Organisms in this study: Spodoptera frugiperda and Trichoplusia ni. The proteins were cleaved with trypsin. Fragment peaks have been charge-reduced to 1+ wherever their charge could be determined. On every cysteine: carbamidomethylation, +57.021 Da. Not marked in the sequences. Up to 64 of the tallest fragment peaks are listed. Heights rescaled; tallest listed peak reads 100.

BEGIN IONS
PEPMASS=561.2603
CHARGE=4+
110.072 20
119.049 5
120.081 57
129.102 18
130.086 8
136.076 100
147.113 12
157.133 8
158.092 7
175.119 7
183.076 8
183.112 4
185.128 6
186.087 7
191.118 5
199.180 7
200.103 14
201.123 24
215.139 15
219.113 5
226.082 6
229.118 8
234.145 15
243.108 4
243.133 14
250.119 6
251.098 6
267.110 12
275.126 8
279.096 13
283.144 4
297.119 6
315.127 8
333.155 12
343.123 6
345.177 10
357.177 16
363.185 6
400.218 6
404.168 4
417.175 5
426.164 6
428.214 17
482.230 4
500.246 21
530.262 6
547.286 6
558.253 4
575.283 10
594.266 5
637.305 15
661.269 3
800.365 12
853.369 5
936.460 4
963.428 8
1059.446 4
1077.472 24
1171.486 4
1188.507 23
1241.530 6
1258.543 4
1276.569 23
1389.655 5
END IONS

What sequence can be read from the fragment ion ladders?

The 4+ precursor ion, m/z 561.2603, has neutral mass 2241.012 Da.

y ions in order from the C-terminus, measured from water plus a proton (19.018):
y1 147.113: +128.095 = K
y2 234.145: +87.032 = S
y3 363.185: +129.040 = E
y4 500.246: +137.061 = H
y5 637.305: +137.059 = H
y6 800.365: +163.060 = Y
y7 963.428: +163.063 = Y
y8 1077.472: +114.044 = N
y10 1276.569: +199.097 = a gap that may be A + Q (this step gives no order)
y11 1389.655: +113.086 = L/I
From the last y ion to the intact peptide (MH+): 852.36 = a gap, not read here

Take a proton (1.007) as the start and read the b series from the N-terminus:
b2 243.133: +242.126 = a gap that may be E + L/I, or K + N (this step gives no order)
b3 357.177: +114.044 = N
b4 428.214: +71.037 = A
b5 575.283: +147.069 = F
b7 853.369: +278.086 = a gap that may be D + Y, or M + M(+15.99) (this step gives no order)

So far the sequence reads {242.126}NAF{278.086}L{199.097}NYYHHESK, with masses in place of the unread parts. L = Leu or Ile.

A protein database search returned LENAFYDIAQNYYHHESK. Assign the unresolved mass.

Gap 242.126 -> LE (242.127)
Gap 278.086 -> YD (278.090)
Gap 199.097 -> AQ (199.096)
Peptide mass: 2241.013 Da (calculated).

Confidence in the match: confident, 99%
Ions assigned: 110.072 imm. H | 120.081 imm. F | 129.102 y1-H2O | 130.086 y1-NH3 | 136.076 imm. Y | 147.113 y1 | 157.133 IA-CO internal | 158.092 NA-CO internal | 185.128 IA internal | 186.087 NA internal | 191.118 AF-CO internal | 200.103 AQ internal | 201.123 DI-CO internal | 215.139 a2 | 219.113 AF internal | 229.118 DI internal | 234.145 y2 | 243.108 QN internal | 243.133 b2 | 267.110 HE internal | 275.126 HH internal | 279.096 YD internal | 297.119 ENA-H2O internal | 315.127 ENA internal | 333.155 NAF internal | 345.177 y3-H2O | 357.177 b3 | 363.185 y3 | 400.218 a4 | 404.168 HHE internal | 426.164 FYD internal | 428.214 b4 | 500.246 y4 | 547.286 a5 | 558.253 b5-NH3 | 575.283 b5 | 594.266 y9-H2O^2 | 637.305 y5 | 800.365 y6 | 853.369 b7 | 963.428 y7 | 1077.472 y8 | 1188.507 y9-NH3 | 1276.569 y10 | 1389.655 y11